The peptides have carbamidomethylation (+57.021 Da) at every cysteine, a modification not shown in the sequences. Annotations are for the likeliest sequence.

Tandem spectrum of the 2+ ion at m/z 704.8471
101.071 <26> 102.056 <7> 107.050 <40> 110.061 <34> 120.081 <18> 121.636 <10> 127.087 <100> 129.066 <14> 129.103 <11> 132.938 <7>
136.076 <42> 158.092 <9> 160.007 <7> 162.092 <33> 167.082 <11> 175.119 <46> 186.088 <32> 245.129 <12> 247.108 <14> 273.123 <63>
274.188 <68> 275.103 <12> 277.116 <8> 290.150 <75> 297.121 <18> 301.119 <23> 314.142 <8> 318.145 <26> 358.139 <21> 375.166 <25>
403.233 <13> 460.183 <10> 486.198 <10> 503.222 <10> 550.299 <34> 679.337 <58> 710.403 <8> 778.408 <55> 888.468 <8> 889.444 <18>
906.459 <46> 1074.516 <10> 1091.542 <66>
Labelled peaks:
175.119 y1 +R
274.188 y2 +V
403.233 y3 +E
550.299 y4 +F
679.337 y5 +E
778.408 y6 +V
906.459 y7 +Q
1091.542 y9 +GQ
318.145 b2 +[Delta:H(2)C(2)]-QY
375.166 b3 +G
503.222 b4 +Q
158.092 y1-NH3
888.468 y7-H2O
889.444 y7-NH3
1074.516 y9-NH3
301.119 b2-NH3
358.139 b3-NH3
486.198 b4-NH3
127.087 a1
290.150 a2
186.088 internal GQ
277.116 internal EF
101.071 imm Q
102.056 imm E
120.081 imm F
136.076 imm Y
Candidate: [Delta:H(2)C(2)]-QYGQQVEFEVR
Estimated confidence: tentative, 55%
Precursor neutral mass: 1407.680 Da

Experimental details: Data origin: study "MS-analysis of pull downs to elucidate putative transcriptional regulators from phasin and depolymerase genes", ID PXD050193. The origin of the sample is Cupriavidus necator H16. Conditions of this sample: strain: Re2058/pCB113 (derived from H16); material: promoter pull-down eluate from crude protein extract; medium: mineral salts medium with canola oil and urea; treatment: promoter DNA pull-down. The digest was prepared with trypsin. Spectra were acquired on Q Exactive HF. Where isotope peaks gave a fragment's charge, it was converted to its singly charged m/z.